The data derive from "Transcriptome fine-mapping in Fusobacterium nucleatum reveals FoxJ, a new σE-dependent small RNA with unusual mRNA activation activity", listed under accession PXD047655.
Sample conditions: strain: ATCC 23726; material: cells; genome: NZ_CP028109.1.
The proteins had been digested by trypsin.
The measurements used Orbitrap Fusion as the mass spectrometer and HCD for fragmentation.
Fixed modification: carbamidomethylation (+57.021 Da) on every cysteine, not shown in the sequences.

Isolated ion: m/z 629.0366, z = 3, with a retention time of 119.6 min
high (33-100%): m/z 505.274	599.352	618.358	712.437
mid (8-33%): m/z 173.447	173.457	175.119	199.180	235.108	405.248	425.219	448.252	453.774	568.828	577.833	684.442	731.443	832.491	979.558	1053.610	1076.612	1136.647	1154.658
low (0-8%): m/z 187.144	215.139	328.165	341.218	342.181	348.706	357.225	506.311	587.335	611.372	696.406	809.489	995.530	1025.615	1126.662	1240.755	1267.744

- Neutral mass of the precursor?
  It comes to 1884.088 Da, via (m/z − 1.00728) × 3.

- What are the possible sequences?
  SIRIELPPFTLIGATTR (confidence 99%)

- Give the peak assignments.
  175.12  y1
187.14  int TL-CO
215.14  int TL
342.18  int PPF
357.23  b3
405.25  b7^2+
448.25  y4
453.77  b8^2+
505.27  y5
568.83  b10-H2O^2+
577.83  b10^2+
587.34  y11^2+
599.35  b5
618.36  y6
684.44  a6
712.44  b6
731.44  y7
809.49  b7
832.49  y8
979.56  y9
1025.62  a9
1053.61  b9
1076.61  y10
1126.66  a10
1136.65  b10-H2O
1154.66  b10
1267.74  b11

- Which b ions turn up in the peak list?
  b3, b5, b6, b7, b8, b9, b10 and b11.

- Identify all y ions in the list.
  y1, y4, y5, y6, y7, y8, y9, y10 and y11.

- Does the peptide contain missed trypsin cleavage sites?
  1; cleavage was missed after R3.

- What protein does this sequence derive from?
  Holliday junction branch migration complex subunit RuvB (ruvB, Q8RE97), residues 144 to 160.